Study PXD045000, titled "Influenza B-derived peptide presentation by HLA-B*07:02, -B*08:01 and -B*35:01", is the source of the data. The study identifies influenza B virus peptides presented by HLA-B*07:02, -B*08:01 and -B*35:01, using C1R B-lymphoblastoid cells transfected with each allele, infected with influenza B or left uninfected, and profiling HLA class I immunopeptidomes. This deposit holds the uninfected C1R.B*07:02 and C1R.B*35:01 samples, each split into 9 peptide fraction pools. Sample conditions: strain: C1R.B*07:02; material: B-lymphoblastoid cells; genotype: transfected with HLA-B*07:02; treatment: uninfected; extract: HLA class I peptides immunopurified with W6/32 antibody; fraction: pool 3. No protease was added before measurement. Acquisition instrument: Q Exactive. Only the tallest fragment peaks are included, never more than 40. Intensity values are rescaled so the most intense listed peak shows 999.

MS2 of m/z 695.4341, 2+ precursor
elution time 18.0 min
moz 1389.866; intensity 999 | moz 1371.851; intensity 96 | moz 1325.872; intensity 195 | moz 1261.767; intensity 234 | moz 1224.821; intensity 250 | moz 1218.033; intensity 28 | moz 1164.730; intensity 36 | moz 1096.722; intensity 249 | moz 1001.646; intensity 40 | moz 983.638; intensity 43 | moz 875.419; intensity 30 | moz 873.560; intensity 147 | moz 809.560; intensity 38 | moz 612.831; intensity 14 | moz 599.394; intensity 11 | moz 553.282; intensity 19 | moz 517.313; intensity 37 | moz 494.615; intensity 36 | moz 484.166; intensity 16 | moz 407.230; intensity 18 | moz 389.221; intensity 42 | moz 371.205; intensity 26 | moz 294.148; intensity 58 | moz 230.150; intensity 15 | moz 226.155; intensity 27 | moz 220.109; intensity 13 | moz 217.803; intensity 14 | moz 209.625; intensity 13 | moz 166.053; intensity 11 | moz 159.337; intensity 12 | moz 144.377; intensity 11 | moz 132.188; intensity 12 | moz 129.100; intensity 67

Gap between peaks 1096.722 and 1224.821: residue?
A gap of 128.099 fits lysine (K), residue mass 128.095.

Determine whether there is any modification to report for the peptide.
Yes, report oxidation on M11.

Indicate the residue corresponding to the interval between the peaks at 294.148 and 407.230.
The gap amounts to 113.082; the matching residue is leucine or isoleucine (L/I) at residue mass 113.084.

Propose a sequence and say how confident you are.
1. KPYKPKKIIKM(ox) (0.99)

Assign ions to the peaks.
{"y1+": 166.053, "b2+": 226.155, "y2-CH4SO+": 230.150, "y2+": 294.148, "b3-H2O+": 371.205, "b3+": 389.221, "y3+": 407.230, "b4+": 517.313, "y7-CH4SO+": 809.560, "y7+": 873.560, "b8+": 983.638, "y8+": 1001.646, "b9+": 1096.722, "b10+": 1224.821, "y10+": 1261.767, "precursor+": 1389.866}